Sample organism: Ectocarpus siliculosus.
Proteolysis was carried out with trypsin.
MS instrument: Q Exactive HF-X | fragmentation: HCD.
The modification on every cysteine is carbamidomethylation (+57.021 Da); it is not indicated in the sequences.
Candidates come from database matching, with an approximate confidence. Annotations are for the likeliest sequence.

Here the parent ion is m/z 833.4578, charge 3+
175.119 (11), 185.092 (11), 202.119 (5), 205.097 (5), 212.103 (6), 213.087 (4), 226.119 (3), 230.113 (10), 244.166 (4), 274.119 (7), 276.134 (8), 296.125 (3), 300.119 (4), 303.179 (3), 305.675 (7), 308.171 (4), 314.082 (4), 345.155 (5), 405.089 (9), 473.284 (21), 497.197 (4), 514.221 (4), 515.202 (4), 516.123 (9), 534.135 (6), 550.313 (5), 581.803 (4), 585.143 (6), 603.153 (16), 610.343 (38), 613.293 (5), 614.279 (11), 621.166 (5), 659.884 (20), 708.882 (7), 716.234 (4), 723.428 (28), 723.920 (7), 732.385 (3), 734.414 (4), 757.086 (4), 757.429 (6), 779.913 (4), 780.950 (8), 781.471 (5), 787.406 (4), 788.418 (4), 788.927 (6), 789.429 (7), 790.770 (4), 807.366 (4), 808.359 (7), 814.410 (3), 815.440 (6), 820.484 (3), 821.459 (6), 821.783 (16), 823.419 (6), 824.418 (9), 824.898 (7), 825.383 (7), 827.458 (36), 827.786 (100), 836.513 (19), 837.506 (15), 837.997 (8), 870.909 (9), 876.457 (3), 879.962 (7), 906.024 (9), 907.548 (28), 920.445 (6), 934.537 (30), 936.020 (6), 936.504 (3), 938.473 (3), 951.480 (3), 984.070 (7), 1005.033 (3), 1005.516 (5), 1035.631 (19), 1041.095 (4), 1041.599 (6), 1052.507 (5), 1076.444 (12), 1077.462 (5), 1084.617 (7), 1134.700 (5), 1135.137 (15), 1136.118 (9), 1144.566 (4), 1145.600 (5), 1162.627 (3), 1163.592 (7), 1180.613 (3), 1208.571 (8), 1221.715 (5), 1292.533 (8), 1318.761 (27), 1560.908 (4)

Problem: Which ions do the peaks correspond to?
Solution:
- y1, 175.119
- y2, 303.179
- y4, 473.284
- y5, 610.343
- y5 2+, 305.675
- y6, 723.428
- y7, 836.513
- y8, 907.548
- y11, 1221.715
- y12, 1318.761
- y12 2+, 659.884
- y14, 1560.908
- y14 2+, 780.950
- y15 2+, 837.506
- y16 2+, 906.024
- y17 2+, 934.537
- y18 2+, 984.070
- y19 2+, 1041.095
- y20 2+, 1084.617
- y21 2+, 1135.137
- y21 3+, 757.086
- y22 3+, 790.770
- b2, 230.113
- b8, 825.383
- b9, 938.473
- b10, 1052.507
- b11, 1180.613
- b14 2+, 732.385
- b22 2+, 1162.627
- b2-H2O, 212.103
- b2-NH3, 213.087
- b5-H2O, 514.221
- b5-NH3, 515.202
- b6-H2O, 613.293
- b6-NH3, 614.279
- b8-H2O, 807.366
- b8-NH3, 808.359
- b11-NH3, 1163.592
- b11-H2O 2+, 581.803
- b15-H2O 2+, 787.406
- b16-NH3 2+, 823.419
- b17-NH3 2+, 879.962
- b18-H2O 2+, 936.020
- b18-NH3 2+, 936.504
- b19-NH3 2+, 1005.033
- a2, 202.119
- prec-H2O 3+, 827.458
- prec-NH3 3+, 827.786
- internal PS, 185.092
- internal GHL, 308.171
- y19 2+ iso1, 1041.599

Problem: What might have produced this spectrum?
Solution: QTTSNVGHLNKPSVQALIHGLQR (99%)